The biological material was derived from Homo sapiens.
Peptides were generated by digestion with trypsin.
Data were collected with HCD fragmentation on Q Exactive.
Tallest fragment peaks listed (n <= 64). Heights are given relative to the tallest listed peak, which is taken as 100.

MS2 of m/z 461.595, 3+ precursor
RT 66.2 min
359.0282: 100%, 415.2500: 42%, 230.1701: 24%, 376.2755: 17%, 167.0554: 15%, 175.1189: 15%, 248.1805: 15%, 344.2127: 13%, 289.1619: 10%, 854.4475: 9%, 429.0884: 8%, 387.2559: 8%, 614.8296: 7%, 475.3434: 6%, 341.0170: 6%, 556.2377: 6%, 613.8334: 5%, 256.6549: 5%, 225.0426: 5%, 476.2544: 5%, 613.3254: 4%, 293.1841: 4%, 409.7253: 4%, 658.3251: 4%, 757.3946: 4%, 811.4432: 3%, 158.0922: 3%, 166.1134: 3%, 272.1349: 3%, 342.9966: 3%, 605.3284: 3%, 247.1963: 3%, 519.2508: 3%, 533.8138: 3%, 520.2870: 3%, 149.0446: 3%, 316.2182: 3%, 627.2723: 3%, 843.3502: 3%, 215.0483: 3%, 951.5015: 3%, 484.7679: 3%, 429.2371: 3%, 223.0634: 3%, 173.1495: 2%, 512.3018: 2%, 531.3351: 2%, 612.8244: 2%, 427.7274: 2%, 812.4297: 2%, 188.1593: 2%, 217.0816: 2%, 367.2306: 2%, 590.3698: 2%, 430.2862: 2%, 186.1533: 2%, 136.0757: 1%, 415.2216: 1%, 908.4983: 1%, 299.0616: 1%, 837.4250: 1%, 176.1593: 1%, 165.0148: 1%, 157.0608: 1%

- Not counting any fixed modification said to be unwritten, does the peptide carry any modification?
  Yes; a TMT 6/10/11-plex tag on the N-terminus.

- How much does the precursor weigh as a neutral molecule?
  First m/z − 1.00728, then × 3: 1381.763 Da.

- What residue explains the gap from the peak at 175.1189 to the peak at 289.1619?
  Difference 114.0430, in line with asparagine (N) (residue mass 114.0429).

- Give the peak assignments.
  175.12: y1
289.16: y2
519.25: y4
484.77: y8^2
520.29: y9^2
344.21: b1
415.25: b2
512.30: b3
158.09: y1-17
272.13: y2-17
658.33: y5-17
757.39: y6-17
854.45: y7-17
427.73: y7-17^2
951.50: y8-17
476.25: y8-17^2
316.22: a1
387.26: a2
230.17: whole tag

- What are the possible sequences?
  (tmt)-NAPPVRTENR
Match confidence: secure
Competing matches: n/a

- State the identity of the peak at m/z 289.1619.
  The ion observed at m/z 289.1619 is y2. It represents the last 2 residues (NR), charge 1+.

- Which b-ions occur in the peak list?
  b1, b2 and b3.

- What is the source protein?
  Serine/arginine-rich splicing factor 5 (SRSF5, Q13243), residues 100 to 109.

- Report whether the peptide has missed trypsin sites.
  No cut occurred after R6, so the count is 1.